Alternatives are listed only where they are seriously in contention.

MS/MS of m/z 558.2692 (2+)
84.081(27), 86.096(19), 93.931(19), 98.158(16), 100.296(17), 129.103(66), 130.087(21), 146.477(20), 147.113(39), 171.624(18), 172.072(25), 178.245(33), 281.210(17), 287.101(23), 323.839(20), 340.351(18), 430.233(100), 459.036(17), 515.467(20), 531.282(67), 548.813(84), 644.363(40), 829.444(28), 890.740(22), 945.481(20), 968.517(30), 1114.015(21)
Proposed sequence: NGDGQITPADK
Chance of being right: 0.99
Alternative assignments: -
Chemical formula: C45H74N14O19
Precursor error: -1.5 ppm
Matched intensity: 54%
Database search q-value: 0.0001
Residues whose order the peaks leave open: N1-G2, G4-Q5, P8-D10
Ion assignments:
* 84.081 = imm(K-NH3)
* 86.096 = imm(L/I)
* 129.103 = y1-H2O
* 130.087 = y1-NH3
* 147.113 = y1
* 172.072 = b2
* 287.101 = b3
* 430.233 = y4
* 531.282 = y5
* 644.363 = y6
* 829.444 = y8

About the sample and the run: Derived from Prevotella intermedia ATCC 25611 = DSM 20706. Sample conditions: strain: ATCC 25611; medium: brain-heart infusion and tryptic soy broth with hemin, vitamin K and cysteine; time: 24 h growth. The proteins had been digested by trypsin. MS instrument: Orbitrap Fusion Lumos.